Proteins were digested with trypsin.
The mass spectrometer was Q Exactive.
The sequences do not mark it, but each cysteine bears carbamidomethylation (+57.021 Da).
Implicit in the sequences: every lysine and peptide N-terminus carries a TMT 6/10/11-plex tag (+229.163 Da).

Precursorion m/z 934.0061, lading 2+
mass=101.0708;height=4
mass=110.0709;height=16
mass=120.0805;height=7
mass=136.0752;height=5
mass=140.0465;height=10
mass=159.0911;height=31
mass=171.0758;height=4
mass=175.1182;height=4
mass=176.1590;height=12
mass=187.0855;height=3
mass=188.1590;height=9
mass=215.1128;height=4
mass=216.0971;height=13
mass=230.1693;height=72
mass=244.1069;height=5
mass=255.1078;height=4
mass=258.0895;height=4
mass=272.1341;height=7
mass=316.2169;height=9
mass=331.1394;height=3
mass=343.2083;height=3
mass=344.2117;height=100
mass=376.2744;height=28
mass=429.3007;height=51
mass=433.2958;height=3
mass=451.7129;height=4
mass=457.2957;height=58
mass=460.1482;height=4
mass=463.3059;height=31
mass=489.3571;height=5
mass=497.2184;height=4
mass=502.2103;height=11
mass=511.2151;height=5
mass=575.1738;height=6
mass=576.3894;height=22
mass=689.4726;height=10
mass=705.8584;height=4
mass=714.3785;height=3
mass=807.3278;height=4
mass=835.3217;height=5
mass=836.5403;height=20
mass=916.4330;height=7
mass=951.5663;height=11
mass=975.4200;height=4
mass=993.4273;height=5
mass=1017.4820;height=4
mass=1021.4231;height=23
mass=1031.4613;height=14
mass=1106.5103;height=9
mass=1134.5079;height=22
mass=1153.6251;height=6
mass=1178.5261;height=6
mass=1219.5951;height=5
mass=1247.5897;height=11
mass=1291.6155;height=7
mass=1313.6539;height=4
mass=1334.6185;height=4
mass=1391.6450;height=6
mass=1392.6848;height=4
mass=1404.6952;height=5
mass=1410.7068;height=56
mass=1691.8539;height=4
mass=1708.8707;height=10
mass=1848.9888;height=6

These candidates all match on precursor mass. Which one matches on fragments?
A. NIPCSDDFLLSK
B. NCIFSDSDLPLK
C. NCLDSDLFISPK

Answer: A
The b and y ions that match come to 18 for A, 3 for B and 2 for C.

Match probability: 99%
Peak assignments: imm F (120.0805), intact tag (230.1693), PC internal (258.0895), a1 (316.2169), b1 (344.2117), y1 (376.2744), a2 (429.3007), b2 (457.2957), PCSD internal (460.1482), y2 (463.3059), PCSDD internal (575.1738), y3 (576.3894), y4 (689.4726), y10^2+ (705.8584), b4 (714.3785), y5 (836.5403), b6 (916.4330), y6 (951.5663), b7 (1031.4613), y8 (1153.6251), b8 (1178.5261), b9 (1291.6155), y9 (1313.6539), y10-H2O (1392.6848), b10 (1404.6952), y10 (1410.7068)